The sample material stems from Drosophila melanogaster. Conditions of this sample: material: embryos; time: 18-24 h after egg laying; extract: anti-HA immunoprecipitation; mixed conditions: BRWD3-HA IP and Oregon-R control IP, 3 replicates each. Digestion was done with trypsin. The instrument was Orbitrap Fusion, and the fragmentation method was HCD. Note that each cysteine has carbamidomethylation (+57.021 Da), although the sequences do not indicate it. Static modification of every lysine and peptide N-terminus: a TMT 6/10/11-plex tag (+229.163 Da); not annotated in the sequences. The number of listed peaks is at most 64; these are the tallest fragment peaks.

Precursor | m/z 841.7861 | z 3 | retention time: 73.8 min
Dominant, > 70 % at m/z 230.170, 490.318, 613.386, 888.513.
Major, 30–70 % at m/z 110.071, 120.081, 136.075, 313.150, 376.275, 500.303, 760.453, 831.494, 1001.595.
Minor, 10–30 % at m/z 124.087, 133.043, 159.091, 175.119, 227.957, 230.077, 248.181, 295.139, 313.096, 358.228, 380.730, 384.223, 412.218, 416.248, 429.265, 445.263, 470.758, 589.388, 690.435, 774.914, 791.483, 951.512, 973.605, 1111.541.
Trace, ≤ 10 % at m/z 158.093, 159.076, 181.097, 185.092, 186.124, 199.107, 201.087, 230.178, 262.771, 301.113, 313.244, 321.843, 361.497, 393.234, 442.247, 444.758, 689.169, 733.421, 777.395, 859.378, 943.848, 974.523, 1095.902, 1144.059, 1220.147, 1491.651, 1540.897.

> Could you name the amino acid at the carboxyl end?
Lysine, written K.

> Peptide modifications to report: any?
No, none.

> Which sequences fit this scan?
QAAIFAGLPTNVCCTTVNK [near certain, 99%]

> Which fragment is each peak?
{"b_7": 888.513, "whole tag": 230.170, "b_4": 613.386, "y_2": 490.318, "b_3": 500.303, "imm(F)": 120.081, "y_1": 376.275, "b_8": 1001.595, "b_5": 760.453, "internal PTN": 313.150, "b_6": 831.494, "y_3": 589.388, "y_4": 690.435, "b_1": 358.228, "b_2": 429.265, "a_8": 973.605, "y_7": 1111.541, "y_5": 791.483, "y_6": 951.512, "internal PTN-H2O": 295.139, "internal PTNV": 412.218, "imm(C(cam))": 133.043, "internal PT": 199.107, "internal PT-H2O": 181.097}

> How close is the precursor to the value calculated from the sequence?
Calculated m/z: 841.7870; error: -1.0 ppm.

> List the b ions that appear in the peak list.
b1, b2, b3, b4, b5, b6, b7 and b8.